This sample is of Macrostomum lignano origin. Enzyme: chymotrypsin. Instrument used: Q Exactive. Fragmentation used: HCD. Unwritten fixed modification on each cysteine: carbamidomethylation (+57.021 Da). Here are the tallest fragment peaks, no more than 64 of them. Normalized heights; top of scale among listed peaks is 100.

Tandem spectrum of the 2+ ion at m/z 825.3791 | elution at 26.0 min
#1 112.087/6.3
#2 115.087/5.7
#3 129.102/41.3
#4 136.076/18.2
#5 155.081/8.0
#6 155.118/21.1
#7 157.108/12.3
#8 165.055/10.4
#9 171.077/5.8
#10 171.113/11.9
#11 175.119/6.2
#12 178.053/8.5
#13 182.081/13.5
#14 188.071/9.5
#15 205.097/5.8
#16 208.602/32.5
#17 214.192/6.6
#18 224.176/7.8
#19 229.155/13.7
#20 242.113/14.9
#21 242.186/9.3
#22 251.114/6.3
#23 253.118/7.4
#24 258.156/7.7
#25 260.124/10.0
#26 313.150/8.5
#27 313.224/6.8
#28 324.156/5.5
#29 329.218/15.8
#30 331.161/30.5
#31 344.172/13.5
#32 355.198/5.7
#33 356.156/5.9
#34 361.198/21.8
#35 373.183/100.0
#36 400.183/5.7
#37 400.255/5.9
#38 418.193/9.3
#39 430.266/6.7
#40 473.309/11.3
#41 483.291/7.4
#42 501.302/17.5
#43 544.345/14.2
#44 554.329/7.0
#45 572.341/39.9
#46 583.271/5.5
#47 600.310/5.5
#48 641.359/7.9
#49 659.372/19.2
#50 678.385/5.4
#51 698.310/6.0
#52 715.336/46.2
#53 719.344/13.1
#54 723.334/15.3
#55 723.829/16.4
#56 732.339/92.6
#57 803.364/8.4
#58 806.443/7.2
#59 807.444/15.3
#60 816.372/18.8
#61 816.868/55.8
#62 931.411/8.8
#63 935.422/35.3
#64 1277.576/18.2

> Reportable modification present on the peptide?
No modifications to list.

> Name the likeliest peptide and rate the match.
1. RTDGAVDSETGAERW (99%)

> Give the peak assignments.
b3: 373.183
prec-NH3 2+: 816.868
b7: 715.336
y8: 935.422
y2: 361.198
prec-H2O 2+: 816.372
y12: 1277.576
b14 2+: 723.334
y2-NH3: 344.172
y6: 719.344
b9: 931.411
b2: 258.156
Imm-R-NH3: 112.087
b7-NH3: 698.310
b3-NH3: 356.156
y1: 205.097
b6: 600.310

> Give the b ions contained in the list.
b2, b3, b6, b7, b9 and b14.